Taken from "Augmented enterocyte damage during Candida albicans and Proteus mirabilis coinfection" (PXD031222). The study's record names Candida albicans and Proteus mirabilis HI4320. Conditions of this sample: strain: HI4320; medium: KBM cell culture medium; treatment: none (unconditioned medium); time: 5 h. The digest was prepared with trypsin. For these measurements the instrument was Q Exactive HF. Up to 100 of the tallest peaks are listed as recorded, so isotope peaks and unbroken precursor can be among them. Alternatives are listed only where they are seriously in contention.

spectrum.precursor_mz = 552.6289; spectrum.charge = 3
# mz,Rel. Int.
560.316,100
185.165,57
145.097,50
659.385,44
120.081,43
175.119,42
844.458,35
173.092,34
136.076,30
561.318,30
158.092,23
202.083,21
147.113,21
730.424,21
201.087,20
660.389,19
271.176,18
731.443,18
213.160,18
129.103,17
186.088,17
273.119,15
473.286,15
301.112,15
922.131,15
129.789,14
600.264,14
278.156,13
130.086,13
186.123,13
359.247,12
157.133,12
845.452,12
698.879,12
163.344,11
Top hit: VIGQDEAVNAVSNAIR, 0.99
Molecular formula: C69H118N22O25; Calculated mass: 1654.8638 Da; Precursor mass error: +0.6 ppm; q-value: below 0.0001; Protein: Chaperone protein ClpB (clpB, B4EUX6); Organism: Proteus mirabilis
Peak labels: 175.119 = y1; 359.247 = y3; 473.286 = y4; 560.316 = y5; 659.385 = y6; 730.424 = y7; 844.458 = y8; 213.160 = b2; 158.092 = y1-NH3; 271.176 = y2-NH3; 185.165 = a2; 173.092 = int. EA-CO; 186.088 = int. GQ; 201.087 = int. EA; 202.083 = int. SN; 273.119 = int. SNA; 561.318 = y5 isotope; 660.389 = y6 isotope